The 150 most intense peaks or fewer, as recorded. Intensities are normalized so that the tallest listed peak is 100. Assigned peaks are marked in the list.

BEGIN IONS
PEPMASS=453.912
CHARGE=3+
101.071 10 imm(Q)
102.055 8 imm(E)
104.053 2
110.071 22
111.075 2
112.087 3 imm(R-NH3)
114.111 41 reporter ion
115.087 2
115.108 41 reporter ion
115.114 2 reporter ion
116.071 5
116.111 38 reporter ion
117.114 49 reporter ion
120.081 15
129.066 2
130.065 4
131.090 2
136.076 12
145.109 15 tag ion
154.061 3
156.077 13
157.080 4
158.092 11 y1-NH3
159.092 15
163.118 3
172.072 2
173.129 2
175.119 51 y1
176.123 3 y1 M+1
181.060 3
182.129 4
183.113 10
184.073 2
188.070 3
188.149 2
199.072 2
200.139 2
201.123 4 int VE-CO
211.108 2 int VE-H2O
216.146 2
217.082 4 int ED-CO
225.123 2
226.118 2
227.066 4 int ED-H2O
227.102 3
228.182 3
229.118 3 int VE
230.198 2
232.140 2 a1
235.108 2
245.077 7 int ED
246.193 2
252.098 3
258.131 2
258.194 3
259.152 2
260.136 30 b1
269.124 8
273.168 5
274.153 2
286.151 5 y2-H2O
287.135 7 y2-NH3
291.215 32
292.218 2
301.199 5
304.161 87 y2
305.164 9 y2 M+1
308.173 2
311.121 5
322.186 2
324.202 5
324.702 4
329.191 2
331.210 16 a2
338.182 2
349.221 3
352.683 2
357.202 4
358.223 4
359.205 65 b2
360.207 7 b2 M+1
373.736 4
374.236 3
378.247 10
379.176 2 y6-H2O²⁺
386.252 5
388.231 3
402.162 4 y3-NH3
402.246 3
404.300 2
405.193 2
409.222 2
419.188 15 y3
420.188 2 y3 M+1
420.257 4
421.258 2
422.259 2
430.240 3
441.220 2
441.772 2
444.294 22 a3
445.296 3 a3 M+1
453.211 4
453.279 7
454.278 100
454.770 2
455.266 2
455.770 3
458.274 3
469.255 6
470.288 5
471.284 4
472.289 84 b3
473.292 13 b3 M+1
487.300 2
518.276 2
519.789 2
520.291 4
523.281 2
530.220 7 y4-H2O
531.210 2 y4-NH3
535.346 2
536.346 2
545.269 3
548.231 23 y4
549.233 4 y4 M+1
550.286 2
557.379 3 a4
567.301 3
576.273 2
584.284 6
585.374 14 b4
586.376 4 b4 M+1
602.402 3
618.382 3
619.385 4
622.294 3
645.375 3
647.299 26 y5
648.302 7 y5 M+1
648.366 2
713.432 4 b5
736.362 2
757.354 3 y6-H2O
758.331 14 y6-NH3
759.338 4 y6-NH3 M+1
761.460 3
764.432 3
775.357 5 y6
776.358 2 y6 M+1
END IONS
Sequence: (itraq4)-DVLLQVEDER - confident, 99%
Modifications: an iTRAQ 4-plex tag on the N-terminus; Formula: C55[13C]3H98N15[15N]O21; Theoretical neutral mass: 1358.7163 Da; Matched intensity: 62%; Backbone bonds with an ion: 9 of 9; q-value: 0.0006; Taxon: Mus musculus; Neutral mass: 1358.714 Da

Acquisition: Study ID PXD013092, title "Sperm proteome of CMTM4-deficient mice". This one is from Mus musculus. Sample conditions: material: sperm; itraq mix: Cmtm4 knockout and wild type. The sample was digested using trypsin. Spectra from Q Exactive.